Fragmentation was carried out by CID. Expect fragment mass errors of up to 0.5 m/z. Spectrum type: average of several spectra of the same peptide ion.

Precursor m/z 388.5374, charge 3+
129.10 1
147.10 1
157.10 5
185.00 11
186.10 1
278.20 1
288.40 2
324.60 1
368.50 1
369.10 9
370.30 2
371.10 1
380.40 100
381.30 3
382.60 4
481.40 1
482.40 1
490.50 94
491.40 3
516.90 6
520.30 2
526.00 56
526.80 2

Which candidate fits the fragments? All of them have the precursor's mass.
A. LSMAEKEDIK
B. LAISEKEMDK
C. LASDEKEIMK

C, peptide LASDEKEIMK. Compare the matched b and y ions: 4 for A, 4 for B and 7 for C.

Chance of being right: 0.99
Interpreted peaks: 157.10: a2, 185.00: b2, 369.10: b4-H2O, 370.30: b4-H2O isotope, 380.40: y6-H2O(2+), 382.60: parent-H2O(3+), 490.50: y8(2+), 516.90: y9-H2O(2+), 520.30: y4, 526.00: y9(2+)